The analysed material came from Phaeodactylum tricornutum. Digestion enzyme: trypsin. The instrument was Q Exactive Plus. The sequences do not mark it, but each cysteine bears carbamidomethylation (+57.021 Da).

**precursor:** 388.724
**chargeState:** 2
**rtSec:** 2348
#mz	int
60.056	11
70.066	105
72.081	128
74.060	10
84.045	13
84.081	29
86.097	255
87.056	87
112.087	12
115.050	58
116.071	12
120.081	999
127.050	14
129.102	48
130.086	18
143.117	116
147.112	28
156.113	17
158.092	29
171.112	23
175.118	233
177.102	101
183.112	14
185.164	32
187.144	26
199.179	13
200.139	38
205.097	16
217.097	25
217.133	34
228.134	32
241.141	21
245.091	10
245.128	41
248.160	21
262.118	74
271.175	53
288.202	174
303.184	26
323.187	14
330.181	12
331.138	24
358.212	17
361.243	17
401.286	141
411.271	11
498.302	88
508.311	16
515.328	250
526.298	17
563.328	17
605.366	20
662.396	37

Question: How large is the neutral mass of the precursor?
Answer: The m/z less the proton mass (1.00728), all multiplied by 2, is 775.433 Da.

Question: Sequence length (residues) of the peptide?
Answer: It contains 7 residues.

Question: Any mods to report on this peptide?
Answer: No, nothing to report.

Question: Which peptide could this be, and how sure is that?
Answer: GGFNILR (99%)

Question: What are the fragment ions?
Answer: Imm-F 120.081 | Imm-L/I 86.097 | y(4) 515.328 | y(1) 175.118 | y(2) 288.202 | y(3) 401.286 | internal-GF-CO 177.102 | y(4)-NH3 498.302 | a(2) 87.056 | b(3) 262.118 | b(2) 115.050 | y(2)-NH3 271.175 | internal-NI-CO 200.139 | y(5) 662.396 | internal-NI 228.134 | y(1)-NH3 158.092 | internal-GF 205.097 | y(5)-NH3^2 323.187 | Imm-R-NH3 112.087

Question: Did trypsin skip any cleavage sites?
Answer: It has none.

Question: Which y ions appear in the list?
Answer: y1, y2, y3, y4 and y5.

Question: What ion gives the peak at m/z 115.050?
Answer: The peak at m/z 115.050 is the ion b(2), which here means the first 2 residues (GG), charge 1+.

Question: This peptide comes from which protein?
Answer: Protein HID1 (PTTT1_LOCUS30260, A0A8J9SBW7), residues 119 to 125.